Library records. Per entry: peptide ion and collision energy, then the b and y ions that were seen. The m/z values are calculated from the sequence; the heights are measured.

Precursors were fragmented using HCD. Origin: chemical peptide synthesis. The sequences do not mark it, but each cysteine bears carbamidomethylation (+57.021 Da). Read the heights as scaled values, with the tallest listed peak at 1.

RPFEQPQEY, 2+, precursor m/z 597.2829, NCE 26
-----
182.081;0.190 "y1"
254.161;0.070 "b2"
311.124;0.080 "y2"
329.669;0.040 "b5++"
378.195;0.070 "b6++"
401.230;0.050 "b3"
439.182;0.010 "y3"
442.225;0.140 "b7++"
506.746;0.320 "b8++"
530.272;0.150 "b4"
536.235;0.260 "y4"
658.331;1.000 "b5"
664.294;0.020 "y5"
755.383;0.020 "b6"
883.442;0.440 "b7"
1012.485;0.160 "b8"
-----

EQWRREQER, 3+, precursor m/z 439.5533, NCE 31
-----
175.119;1.000 "y1"
258.108;0.078 "b2"
304.162;0.169 "y2"
359.186;0.455 "y5++"
378.699;0.065 "b5++"
432.220;0.377 "y3"
443.220;0.169 "b6++"
507.249;0.182 "b7++"
530.276;0.078 "y7++"
561.263;0.195 "y4"
571.771;0.364 "b8++"
-----

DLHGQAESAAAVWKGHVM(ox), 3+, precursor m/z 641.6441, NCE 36
-----
166.053;0.760 "y1"
212.103;0.020 "b4++"
229.118;0.080 "b2"
265.122;0.520 "y2"
294.152;0.360 "y5++"
311.651;0.030 "b6++"
366.177;0.690 "b3"
376.172;0.110 "b7++"
387.192;0.360 "y6++"
402.181;0.360 "y3"
419.688;0.240 "b8++"
423.199;0.210 "b4"
436.726;0.220 "y7++"
455.207;0.310 "b9++"
459.202;0.820 "y4"
472.245;0.180 "y8++"
490.725;0.250 "b10++"
507.763;0.120 "y9++"
526.244;0.060 "b11++"
543.282;0.050 "y10++"
551.257;0.330 "b5"
586.798;0.050 "y11++"
587.297;0.670 "y5"
622.294;0.350 "b6"
686.838;0.040 "y13++"
751.337;0.320 "b7"
761.376;0.030 "b15++"
773.376;1.000 "y6"
779.378;0.130 "y15++"
829.905;0.060 "b16++"
838.369;0.270 "b8"
847.907;0.030 "y16++"
872.445;0.300 "y7"
909.406;0.330 "b9"
943.482;0.250 "y8"
980.443;0.360 "b10"
1014.519;0.140 "y9"
1051.480;0.310 "b11"
1085.556;0.050 "y10"
1150.549;0.080 "b12"
1172.588;0.030 "y11"
-----

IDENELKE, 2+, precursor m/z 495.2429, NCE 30
-----
148.060;0.260 "y1"
229.118;0.370 "b2"
276.155;0.360 "y2"
358.161;0.040 "b3"
389.239;0.160 "y3"
518.282;0.060 "y4"
601.246;0.160 "b5"
632.325;0.160 "y5"
761.368;0.440 "y6"
876.395;1.000 "y7"
-----

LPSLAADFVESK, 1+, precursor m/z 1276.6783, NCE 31
-----
147.113;0.090 "y1"
234.145;0.320 "y2"
298.176;0.490 "b3"
363.187;0.270 "y3"
411.260;0.200 "b4"
462.256;0.350 "y4"
482.297;0.380 "b5"
553.334;0.170 "b6"
609.324;0.920 "y5"
668.361;1.000 "b7"
724.351;0.640 "y6"
795.388;0.680 "y7"
815.430;0.510 "b8"
866.425;0.460 "y8"
914.498;0.380 "b9"
979.509;0.220 "y9"
1043.541;0.430 "b10"
1066.542;0.360 "y10"
1163.594;0.460 "y11"
-----

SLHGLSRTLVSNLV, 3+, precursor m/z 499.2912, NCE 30
-----
118.086;0.430 "y1"
201.123;0.030 "b2"
231.170;0.090 "y2"
338.182;0.210 "b3"
395.204;0.050 "b4"
426.738;0.070 "b8++"
483.280;0.300 "b9++"
508.288;0.050 "b5"
532.814;0.450 "b10++"
576.330;0.450 "b11++"
633.352;1.000 "b12++"
689.894;0.140 "b13++"
852.469;0.030 "b8"
965.553;0.050 "b9"
1064.621;0.020 "b10"
1151.653;0.040 "b11"
1265.696;0.090 "b12"
-----